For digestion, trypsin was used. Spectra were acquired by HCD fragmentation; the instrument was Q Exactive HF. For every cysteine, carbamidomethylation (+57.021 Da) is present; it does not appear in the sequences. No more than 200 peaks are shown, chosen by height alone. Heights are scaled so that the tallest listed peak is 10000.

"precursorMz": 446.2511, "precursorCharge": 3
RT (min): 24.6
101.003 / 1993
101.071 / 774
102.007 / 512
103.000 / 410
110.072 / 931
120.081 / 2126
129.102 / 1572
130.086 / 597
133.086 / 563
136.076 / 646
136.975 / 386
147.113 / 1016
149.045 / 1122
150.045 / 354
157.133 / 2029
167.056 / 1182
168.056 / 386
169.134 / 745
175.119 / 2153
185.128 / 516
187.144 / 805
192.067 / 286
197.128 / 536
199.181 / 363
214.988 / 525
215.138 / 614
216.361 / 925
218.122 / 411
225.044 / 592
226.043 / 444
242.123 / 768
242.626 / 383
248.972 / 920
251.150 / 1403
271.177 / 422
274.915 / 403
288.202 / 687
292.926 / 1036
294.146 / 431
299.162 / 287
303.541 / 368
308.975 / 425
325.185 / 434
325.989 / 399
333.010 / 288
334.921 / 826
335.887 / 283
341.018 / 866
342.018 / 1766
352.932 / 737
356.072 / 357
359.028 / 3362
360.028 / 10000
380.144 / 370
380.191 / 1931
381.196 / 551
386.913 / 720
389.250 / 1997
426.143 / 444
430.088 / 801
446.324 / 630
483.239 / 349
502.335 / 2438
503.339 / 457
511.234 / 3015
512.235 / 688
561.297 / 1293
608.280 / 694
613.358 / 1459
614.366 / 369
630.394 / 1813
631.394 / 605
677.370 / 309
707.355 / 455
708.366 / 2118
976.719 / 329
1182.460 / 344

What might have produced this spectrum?
1. LHEMPVQITIR (confidence 99%)

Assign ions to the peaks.
101.071 [Imm-Q], 110.072 [Imm-H], 175.119 [y1], 251.150 [b2], 271.177 [y2-NH3], 288.202 [y2], 325.185 [int. PVQ], 380.191 [b3], 381.196 [b3 M+1], 389.250 [y3], 483.239 [a4], 502.335 [y4], 503.339 [y4 M+1], 511.234 [b4], 512.235 [b4 M+1], 608.280 [b5], 630.394 [y5], 631.394 [y5 M+1], 707.355 [b6]